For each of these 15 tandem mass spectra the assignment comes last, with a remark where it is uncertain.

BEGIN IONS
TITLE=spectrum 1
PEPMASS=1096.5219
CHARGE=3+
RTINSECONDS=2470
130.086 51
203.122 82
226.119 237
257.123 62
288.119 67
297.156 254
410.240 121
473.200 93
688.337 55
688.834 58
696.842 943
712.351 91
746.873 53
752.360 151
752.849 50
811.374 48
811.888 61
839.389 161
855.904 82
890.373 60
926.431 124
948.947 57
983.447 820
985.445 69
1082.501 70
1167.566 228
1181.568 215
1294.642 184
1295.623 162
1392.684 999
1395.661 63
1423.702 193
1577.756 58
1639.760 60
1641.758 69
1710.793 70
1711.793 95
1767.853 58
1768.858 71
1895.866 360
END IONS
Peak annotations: [(130.086, "y1-NH3"), (203.122, "a2"), (226.119, "internal QP"), (257.123, "internal AGQ"), (288.119, "internal SEA"), (297.156, "internal PQA"), (410.240, "internal PQAL"), (688.337, "y14-NH3++"), (688.834, "y14-NH3++ 13C"), (696.842, "y14++"), (712.351, "b13++"), (746.873, "b14-H2O++"), (752.360, "y7"), (811.374, "b15-H2O++"), (811.888, "b15-NH3++"), (839.389, "y8"), (855.904, "b16++"), (926.431, "y9"), (983.447, "y10"), (1082.501, "b10"), (1167.566, "y12"), (1181.568, "b11"), (1294.642, "b12"), (1295.623, "y13"), (1392.684, "y14"), (1423.702, "b13"), (1577.756, "y16"), (1639.760, "b15"), (1710.793, "b16"), (1711.793, "b16 13C"), (1767.853, "b17"), (1768.858, "b17 13C"), (1895.866, "b18")]
Leading candidate: VMSNLVEHN[+0.9840]GVLESEAGQPQALGSSGTC[+57.0215]SSLK
Conf.: 0.70
Other possibilities: VMSN[+0.9840]LVEHNGVLESEAGQPQALGSSGTC[+57.0215]SSLK 0.15
The peaks do not settle the modification site.

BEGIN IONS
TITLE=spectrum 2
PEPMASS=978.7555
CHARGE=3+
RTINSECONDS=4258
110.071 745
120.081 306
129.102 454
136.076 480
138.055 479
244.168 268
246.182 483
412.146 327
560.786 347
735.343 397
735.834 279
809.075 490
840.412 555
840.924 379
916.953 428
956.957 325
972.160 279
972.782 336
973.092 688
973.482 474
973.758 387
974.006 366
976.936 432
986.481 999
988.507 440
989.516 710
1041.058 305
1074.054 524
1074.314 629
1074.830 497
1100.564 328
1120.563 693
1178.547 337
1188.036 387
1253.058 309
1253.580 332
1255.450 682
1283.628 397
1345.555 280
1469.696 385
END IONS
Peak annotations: [(129.102, "y1-H2O"), (136.076, "immonium Y"), (246.182, "y2"), (412.146, "b4-H2O"), (560.786, "y9++"), (735.343, "y12++"), (840.412, "y14++"), (973.092, "prec-NH3+++"), (989.516, "y8"), (1120.563, "y9"), (1178.547, "y20-H2O++"), (1253.058, "y21++"), (1255.450, "b11"), (1283.628, "y10"), (1469.696, "y12")]
Leading candidate: EGNEMEGEELDPLDAYMEEVKEEVK plus a sodium ion in place of a proton (+21.982 Da), site not determined
Conf.: 0.40

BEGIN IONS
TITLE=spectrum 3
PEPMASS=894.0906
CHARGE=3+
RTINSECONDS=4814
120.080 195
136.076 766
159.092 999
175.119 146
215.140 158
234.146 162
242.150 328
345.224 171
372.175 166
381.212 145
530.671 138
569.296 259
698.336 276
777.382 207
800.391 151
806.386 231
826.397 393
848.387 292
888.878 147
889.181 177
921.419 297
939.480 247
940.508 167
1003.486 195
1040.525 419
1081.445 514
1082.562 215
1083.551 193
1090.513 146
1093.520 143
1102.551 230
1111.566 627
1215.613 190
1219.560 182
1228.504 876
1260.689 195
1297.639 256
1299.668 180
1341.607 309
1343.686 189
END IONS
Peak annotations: [(120.080, "immonium F"), (136.076, "immonium Y"), (159.092, "immonium W"), (215.140, "internal TL"), (234.146, "y2"), (242.150, "internal LQ"), (372.175, "internal LEE"), (381.212, "y3"), (569.296, "y5"), (698.336, "y6"), (826.397, "y7"), (848.387, "b8"), (939.480, "y8"), (1040.525, "y9"), (1090.513, "b10"), (1111.566, "y10"), (1219.560, "b11"), (1297.639, "y11")]
Leading candidate: MSDQSSLVLEEYWATLQESTFSK at M+1
Conf.: 0.99
Order not shown by the fragments: M1-V8, L9-E10, S19-T20, S22-K23

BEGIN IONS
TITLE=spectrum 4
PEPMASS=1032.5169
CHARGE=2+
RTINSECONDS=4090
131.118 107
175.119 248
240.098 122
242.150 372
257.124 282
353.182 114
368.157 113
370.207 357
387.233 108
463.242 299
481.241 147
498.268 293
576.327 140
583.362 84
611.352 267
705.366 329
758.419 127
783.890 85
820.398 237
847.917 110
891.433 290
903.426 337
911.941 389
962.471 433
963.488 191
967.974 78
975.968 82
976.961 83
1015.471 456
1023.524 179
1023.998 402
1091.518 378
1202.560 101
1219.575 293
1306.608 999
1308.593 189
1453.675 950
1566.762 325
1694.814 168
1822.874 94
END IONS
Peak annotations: [(175.119, "y1"), (242.150, "b2"), (257.124, "internal QQ"), (353.182, "b3-NH3"), (370.207, "b3"), (463.242, "y3"), (481.241, "b4-NH3"), (498.268, "b4"), (576.327, "y4"), (611.352, "b5"), (705.366, "y5"), (758.419, "b6"), (783.890, "y13++"), (820.398, "y6"), (847.917, "y14++"), (891.433, "y7"), (903.426, "y15-NH3++"), (911.941, "y15++"), (962.471, "y8"), (975.968, "y16++"), (1023.998, "prec-NH3++"), (1091.518, "y9"), (1202.560, "y10-NH3"), (1219.575, "y10"), (1306.608, "y11"), (1453.675, "y12"), (1566.762, "y13"), (1694.814, "y14"), (1822.874, "y15")]
Leading candidate: LQQQLFSQEAADEIC[+57.0215]KR
Conf.: 0.99
Order not shown by the fragments: C15-K16

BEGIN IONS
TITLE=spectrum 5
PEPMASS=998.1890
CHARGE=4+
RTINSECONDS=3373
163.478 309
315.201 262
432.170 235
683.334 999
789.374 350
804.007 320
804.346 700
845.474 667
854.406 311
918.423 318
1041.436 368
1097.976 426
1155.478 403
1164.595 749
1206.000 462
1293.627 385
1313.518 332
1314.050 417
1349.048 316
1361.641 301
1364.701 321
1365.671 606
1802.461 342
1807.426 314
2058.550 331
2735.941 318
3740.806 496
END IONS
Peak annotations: [(683.334, "b11++"), (789.374, "b13++"), (804.007, "b20+++"), (804.346, "b20+++ 13C"), (845.474, "y7"), (918.423, "b15++"), (1097.976, "b18++"), (1164.595, "y10"), (1293.627, "y11"), (1349.048, "b23++"), (1365.671, "b11")]
Leading candidate: RPWRPEEAVEDPDEEDEDNTSEAEN[+0.9840]GFSLEEVLR
Conf.: 0.40
Other possibilities: RPWRPEEAVEDPDEEDEDN[+0.9840]TSEAENGFSLEEVLR 0.20
The peaks do not settle the modification site.

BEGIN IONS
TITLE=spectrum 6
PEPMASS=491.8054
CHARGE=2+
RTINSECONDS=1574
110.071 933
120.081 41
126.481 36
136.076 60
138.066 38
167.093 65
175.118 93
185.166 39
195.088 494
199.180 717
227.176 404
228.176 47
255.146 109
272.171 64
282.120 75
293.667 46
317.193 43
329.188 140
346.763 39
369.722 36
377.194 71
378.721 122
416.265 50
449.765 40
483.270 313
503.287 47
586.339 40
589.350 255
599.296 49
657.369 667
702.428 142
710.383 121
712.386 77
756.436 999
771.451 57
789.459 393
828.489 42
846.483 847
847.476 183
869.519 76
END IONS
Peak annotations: [(175.118, "y1"), (199.180, "a2"), (227.176, "b2"), (293.667, "y6++"), (317.193, "y3"), (329.188, "y7++"), (378.721, "y8++"), (416.265, "y4"), (657.369, "y7"), (756.436, "y8"), (869.519, "y9")]
Leading candidate: LLVAT[-18.0106]SVAAR
Conf.: 0.85
Order not shown by the fragments: T5-S6

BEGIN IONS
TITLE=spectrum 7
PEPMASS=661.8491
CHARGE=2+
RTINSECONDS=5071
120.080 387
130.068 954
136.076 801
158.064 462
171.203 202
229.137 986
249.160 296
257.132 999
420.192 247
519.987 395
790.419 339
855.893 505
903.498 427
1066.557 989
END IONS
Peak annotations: [(130.068, "a1"), (136.076, "immonium Y"), (158.064, "b1"), (229.137, "a2"), (257.132, "b2"), (420.192, "b3"), (790.419, "y6"), (903.498, "y7"), (1066.557, "y8")]
Leading candidate: [+26.0157]-MVYLLEC[+57.0215]LQK
Conf.: 0.40

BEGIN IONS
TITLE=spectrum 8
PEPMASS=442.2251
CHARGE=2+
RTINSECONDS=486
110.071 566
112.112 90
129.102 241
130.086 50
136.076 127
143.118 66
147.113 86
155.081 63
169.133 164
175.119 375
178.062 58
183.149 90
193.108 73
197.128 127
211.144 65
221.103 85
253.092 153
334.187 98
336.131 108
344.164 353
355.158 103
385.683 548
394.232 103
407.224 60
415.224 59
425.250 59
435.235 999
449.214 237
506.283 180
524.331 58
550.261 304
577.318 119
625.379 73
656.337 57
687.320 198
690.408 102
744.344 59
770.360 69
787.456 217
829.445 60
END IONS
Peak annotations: [(110.071, "immonium H"), (112.112, "a1"), (136.076, "immonium Y"), (169.133, "a2"), (175.119, "y1"), (197.128, "b2"), (253.092, "internal HD"), (334.187, "b3"), (344.164, "y5++"), (435.235, "y3"), (449.214, "b4"), (550.261, "y4"), (687.320, "y5"), (744.344, "y6")]
Leading candidate: [+26.0157]-LGHDPYR
Conf.: 0.55

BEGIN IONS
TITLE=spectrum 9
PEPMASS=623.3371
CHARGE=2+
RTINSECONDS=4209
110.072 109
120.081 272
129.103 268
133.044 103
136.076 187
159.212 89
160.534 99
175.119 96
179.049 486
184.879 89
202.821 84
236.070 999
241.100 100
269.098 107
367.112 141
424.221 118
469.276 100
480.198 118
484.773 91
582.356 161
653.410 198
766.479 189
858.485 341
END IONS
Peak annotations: [(133.044, "immonium C(cam)"), (179.049, "y1"), (236.070, "y2"), (367.112, "y3"), (469.276, "b4"), (480.198, "y4"), (582.356, "b5"), (653.410, "b6"), (766.479, "b7")]
Leading candidate: IVQQIAILMGC[+57.0215]
Conf.: 0.99
Order not shown by the fragments: I1-Q4

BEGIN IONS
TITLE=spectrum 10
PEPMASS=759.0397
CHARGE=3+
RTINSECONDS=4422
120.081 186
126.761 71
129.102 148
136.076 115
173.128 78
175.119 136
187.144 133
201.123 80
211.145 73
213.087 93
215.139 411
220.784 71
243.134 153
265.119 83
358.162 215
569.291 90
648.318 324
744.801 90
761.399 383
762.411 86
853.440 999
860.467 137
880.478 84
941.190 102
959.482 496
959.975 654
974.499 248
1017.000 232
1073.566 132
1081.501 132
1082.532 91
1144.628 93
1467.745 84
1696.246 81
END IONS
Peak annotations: [(175.119, "y1"), (213.087, "internal DP"), (215.139, "a2"), (243.134, "b2"), (358.162, "b3"), (648.318, "y5"), (761.399, "y6"), (860.467, "y7"), (959.482, "y18++"), (974.499, "y8"), (1017.000, "y19++"), (1073.566, "y9"), (1081.501, "y20++"), (1144.628, "y10")]
Leading candidate: LEDPDPGVQSAAVNVIC[+57.0215]ELAR with a sodium ion in place of a proton (+21.982 Da) (unlocalised)
Conf.: 0.90

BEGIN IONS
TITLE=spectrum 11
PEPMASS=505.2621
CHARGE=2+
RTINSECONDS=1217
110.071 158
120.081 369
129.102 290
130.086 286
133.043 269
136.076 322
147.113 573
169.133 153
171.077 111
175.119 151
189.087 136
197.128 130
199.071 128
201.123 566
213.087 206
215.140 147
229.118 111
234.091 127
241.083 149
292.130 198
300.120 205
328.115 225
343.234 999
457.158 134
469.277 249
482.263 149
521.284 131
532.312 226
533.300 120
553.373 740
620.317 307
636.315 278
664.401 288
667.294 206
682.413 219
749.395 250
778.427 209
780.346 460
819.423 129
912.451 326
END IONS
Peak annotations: [(129.102, "y1-H2O"), (130.086, "y1-NH3"), (147.113, "y1"), (171.077, "a2"), (199.071, "b2"), (300.120, "a3"), (328.115, "b3"), (343.234, "y3"), (457.158, "b4"), (553.373, "y5"), (664.401, "y6-H2O"), (667.294, "b6"), (682.413, "y6")]
Leading candidate: DT[-18.0106]EEPLPVK
Conf.: 0.40
Other possibilities: D[-18.0106]TEEPLPVK 0.35; DTE[-18.0106]EPLPVK 0.10
The peaks do not settle the modification site.

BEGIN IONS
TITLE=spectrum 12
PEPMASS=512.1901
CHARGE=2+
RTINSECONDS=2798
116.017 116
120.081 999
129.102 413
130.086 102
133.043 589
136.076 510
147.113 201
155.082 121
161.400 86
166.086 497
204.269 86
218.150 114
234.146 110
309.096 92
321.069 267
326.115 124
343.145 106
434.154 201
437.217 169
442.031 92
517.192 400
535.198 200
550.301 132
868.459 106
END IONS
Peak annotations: [(120.081, "immonium F"), (133.043, "a1"), (136.076, "immonium Y"), (166.086, "y1"), (321.069, "b2"), (326.115, "y2"), (434.154, "b3"), (517.192, "b4-H2O"), (535.198, "b4")]
Leading candidate: C[+57.0215]C[+57.0215]LTYC[+57.0215]F
Conf.: 0.98
Order not shown by the fragments: none

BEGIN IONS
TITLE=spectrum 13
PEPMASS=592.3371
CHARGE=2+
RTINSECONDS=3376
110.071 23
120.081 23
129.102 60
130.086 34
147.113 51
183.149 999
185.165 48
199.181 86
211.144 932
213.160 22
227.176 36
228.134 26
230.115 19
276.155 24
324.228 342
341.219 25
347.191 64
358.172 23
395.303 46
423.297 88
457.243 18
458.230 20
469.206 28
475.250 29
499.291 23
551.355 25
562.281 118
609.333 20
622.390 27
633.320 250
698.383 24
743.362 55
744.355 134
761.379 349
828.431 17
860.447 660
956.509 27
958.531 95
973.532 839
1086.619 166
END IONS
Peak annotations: [(129.102, "y1-H2O"), (130.086, "y1-NH3"), (147.113, "y1"), (183.149, "a2"), (185.165, "internal IV-CO"), (199.181, "internal II-CO"), (211.144, "b2"), (213.160, "internal IV"), (227.176, "internal II"), (228.134, "internal VQ"), (276.155, "y2"), (324.228, "b3"), (341.219, "internal IVQ"), (347.191, "y3"), (358.172, "internal ASQA"), (395.303, "a4"), (423.297, "b4"), (457.243, "y4-H2O"), (475.250, "y4"), (551.355, "b5"), (562.281, "y5"), (622.390, "b6"), (633.320, "y6"), (743.362, "y7-H2O"), (744.355, "y7-NH3"), (761.379, "y7"), (860.447, "y8"), (956.509, "y9-NH3"), (973.532, "y9"), (1086.619, "y10")]
Leading candidate: PIIVQASQAEK
Conf.: 0.99
Order not shown by the fragments: none

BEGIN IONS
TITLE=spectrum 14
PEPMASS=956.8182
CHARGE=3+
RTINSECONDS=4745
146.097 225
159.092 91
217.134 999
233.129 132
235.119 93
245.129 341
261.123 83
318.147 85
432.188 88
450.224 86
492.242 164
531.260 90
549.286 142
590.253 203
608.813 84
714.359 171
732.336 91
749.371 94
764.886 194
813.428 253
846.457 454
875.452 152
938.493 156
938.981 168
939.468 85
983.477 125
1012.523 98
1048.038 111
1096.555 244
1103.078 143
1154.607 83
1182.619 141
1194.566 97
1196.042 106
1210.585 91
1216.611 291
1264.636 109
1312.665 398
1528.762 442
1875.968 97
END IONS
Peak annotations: [(159.092, "y3-H2O++"), (217.134, "a2"), (233.129, "internal PY-CO"), (235.119, "internal PH"), (245.129, "b2"), (261.123, "internal PY"), (318.147, "internal PYG"), (432.188, "internal PYGN"), (450.224, "y4"), (531.260, "internal PYGNV"), (549.286, "y5"), (608.813, "y11++"), (764.886, "y15++"), (846.457, "y8"), (875.452, "b17++"), (938.493, "y18++"), (1182.619, "y23++"), (1210.585, "b11-NH3"), (1216.611, "y11"), (1312.665, "y25++"), (1528.762, "y15"), (1875.968, "y18")]
Leading candidate: [+26.0157]-AFPYGNVAFPHLPGSAPSWPSLVDTSK
Conf.: 0.30

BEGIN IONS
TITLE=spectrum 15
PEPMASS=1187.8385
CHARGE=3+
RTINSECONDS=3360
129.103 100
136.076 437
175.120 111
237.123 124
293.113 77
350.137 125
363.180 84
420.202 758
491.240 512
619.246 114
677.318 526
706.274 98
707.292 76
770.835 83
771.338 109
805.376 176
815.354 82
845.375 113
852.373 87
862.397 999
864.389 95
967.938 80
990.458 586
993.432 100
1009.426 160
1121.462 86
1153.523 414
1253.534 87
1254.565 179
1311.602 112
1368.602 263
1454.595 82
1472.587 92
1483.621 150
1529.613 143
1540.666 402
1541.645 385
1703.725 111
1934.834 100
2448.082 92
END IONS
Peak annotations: [(136.076, "immonium Y"), (175.120, "y1"), (293.113, "b2"), (350.137, "b3"), (363.180, "y3"), (420.202, "y4"), (491.240, "y5"), (619.246, "b5-H2O"), (677.318, "y6"), (706.274, "b6-H2O"), (770.835, "y15++"), (771.338, "y15++ 13C"), (805.376, "y7"), (845.375, "y8-NH3"), (852.373, "y16++"), (862.397, "y8"), (990.458, "y9"), (1009.426, "b9"), (1153.523, "y10"), (1254.565, "y11"), (1311.602, "y12"), (1368.602, "y13"), (1454.595, "b13-H2O"), (1472.587, "b13"), (1483.621, "y14"), (1529.613, "b14"), (1540.666, "y15"), (1703.725, "y16")]
Leading candidate: YEGTWSN[+0.9840]GLQDGYGVETYGDGGTYQGQWAGGMR
Conf.: 0.95
Order not shown by the fragments: Y1-E2, T4-L9, Q10-Y13, V15-T17, G31-M32

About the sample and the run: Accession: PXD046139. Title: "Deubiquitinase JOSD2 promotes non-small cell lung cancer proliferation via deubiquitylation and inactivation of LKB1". The sample analysed here came from Homo sapiens. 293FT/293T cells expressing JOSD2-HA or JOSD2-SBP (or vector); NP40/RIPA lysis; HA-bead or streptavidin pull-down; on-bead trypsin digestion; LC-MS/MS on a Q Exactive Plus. Conditions of this sample: material: cell lysate affinity pull-down. The peptides result from digestion with trypsin. Data were collected with HCD fragmentation on Q Exactive Plus.